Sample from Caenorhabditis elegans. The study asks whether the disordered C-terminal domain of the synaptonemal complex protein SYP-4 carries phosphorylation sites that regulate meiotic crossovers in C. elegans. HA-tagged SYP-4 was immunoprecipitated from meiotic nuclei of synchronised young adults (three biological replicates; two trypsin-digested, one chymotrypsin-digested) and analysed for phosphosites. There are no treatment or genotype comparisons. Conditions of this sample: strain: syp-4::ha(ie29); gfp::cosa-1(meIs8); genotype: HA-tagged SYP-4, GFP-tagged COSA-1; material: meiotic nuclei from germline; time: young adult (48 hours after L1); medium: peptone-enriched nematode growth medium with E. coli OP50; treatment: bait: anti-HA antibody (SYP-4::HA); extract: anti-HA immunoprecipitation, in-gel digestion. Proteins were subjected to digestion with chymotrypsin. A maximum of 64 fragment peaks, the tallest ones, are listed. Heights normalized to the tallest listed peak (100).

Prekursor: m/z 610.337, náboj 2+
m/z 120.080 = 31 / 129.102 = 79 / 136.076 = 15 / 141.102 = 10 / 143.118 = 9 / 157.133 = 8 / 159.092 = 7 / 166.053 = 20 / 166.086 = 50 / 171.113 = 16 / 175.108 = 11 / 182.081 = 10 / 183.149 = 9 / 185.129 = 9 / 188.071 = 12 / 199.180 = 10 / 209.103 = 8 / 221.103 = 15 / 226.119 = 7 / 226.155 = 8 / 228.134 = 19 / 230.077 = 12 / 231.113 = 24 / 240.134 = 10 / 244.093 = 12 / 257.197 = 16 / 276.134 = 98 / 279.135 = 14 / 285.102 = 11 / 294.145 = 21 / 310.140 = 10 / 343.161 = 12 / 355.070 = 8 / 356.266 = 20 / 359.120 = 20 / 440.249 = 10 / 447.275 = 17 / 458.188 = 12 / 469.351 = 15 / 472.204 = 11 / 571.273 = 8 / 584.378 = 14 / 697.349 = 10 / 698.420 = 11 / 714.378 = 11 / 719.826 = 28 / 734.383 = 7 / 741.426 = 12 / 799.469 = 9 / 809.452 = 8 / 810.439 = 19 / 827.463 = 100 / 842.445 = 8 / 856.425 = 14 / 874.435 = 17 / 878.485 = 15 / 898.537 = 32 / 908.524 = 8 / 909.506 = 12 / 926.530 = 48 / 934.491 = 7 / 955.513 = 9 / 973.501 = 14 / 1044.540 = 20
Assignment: KKVIDNEVQF
Est. probability: 99%
Could also be: none
Modifications: none
Calculated mass: 1218.6608 Da
Share of listed intensity explained: 49%
Bond coverage: 8 of 9
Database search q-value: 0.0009
Species: Caenorhabditis elegans
Measured neutral mass: 1218.659 Da
Fragment ions:
m/z 120.080 = 31 "imm F" / 129.102 = 79 "?" / 136.076 = 15 "?" / 141.102 = 10 "?" / 143.118 = 9 "?" / 157.133 = 8 "?" / 159.092 = 7 "?" / 166.053 = 20 "?" / 166.086 = 50 "y1" / 171.113 = 16 "?" / 175.108 = 11 "?" / 182.081 = 10 "?" / 183.149 = 9 "?" / 185.129 = 9 "?" / 188.071 = 12 "?" / 199.180 = 10 "?" / 209.103 = 8 "?" / 221.103 = 15 "?" / 226.119 = 7 "?" / 226.155 = 8 "?" / 228.134 = 19 "?" / 230.077 = 12 "?" / 231.113 = 24 "?" / 240.134 = 10 "?" / 244.093 = 12 "?" / 257.197 = 16 "b2" / 276.134 = 98 "y2-H2O" / 279.135 = 14 "?" / 285.102 = 11 "?" / 294.145 = 21 "y2" / 310.140 = 10 "?" / 343.161 = 12 "internal IDN" / 355.070 = 8 "?" / 356.266 = 20 "b3" / 359.120 = 20 "internal DNE" / 440.249 = 10 "?" / 447.275 = 17 "?" / 458.188 = 12 "internal DNEV" / 469.351 = 15 "b4" / 472.204 = 11 "internal IDNE" / 571.273 = 8 "?" / 584.378 = 14 "b5" / 697.349 = 10 "?" / 698.420 = 11 "b6" / 714.378 = 11 "?" / 719.826 = 28 "?" / 734.383 = 7 "?" / 741.426 = 12 "?" / 799.469 = 9 "a7" / 809.452 = 8 "b7-H2O" / 810.439 = 19 "b7-NH3" / 827.463 = 100 "b7" / 842.445 = 8 "?" / 856.425 = 14 "?" / 874.435 = 17 "?" / 878.485 = 15 "?" / 898.537 = 32 "a8" / 908.524 = 8 "b8-H2O" / 909.506 = 12 "b8-NH3" / 926.530 = 48 "b8" / 934.491 = 7 "?" / 955.513 = 9 "?" / 973.501 = 14 "?" / 1044.540 = 20 "?"